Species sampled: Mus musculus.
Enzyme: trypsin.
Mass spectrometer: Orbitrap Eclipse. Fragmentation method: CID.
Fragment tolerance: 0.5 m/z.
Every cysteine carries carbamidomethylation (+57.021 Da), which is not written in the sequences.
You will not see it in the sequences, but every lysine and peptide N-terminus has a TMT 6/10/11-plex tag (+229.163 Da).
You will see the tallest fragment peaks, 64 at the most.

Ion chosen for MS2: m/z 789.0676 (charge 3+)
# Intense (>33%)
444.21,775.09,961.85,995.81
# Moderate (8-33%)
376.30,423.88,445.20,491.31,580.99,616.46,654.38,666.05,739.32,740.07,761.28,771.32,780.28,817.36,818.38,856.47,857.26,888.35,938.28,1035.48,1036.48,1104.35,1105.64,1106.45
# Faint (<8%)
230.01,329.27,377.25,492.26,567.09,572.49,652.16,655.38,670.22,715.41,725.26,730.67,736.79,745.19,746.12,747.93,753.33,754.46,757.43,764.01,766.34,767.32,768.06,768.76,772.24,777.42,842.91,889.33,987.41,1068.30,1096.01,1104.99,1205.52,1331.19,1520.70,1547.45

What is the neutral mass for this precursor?
Evaluating 3 × (m/z − 1.00728) gives 2364.181 Da.

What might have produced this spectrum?
VDMRDGQEAVFAYYDK
Probability correct: 0.99

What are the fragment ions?
b1 = 329.27; y1 = 376.30; y1 M+1 = 377.25; b5^2 = 423.88; b2 = 444.21; b2 M+1 = 445.20; y2 = 491.31; y2 M+1 = 492.26; b8^2 = 580.99; b9^2 = 616.46; y3 = 654.38; y3 M+1 = 655.38; b10^2 = 666.05; b11^2 = 739.32; b12^2 = 775.09; y4 = 817.36; y4 M+1 = 818.38; b13^2 = 856.47; y5 = 888.35; y5 M+1 = 889.33; b14^2 = 938.28; y14^2 = 961.85; b15^2 = 995.81; y6 = 1035.48; y6 M+1 = 1036.48; y8 = 1205.52

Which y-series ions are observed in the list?
y1, y2, y3, y4, y5, y6, y8 and y14.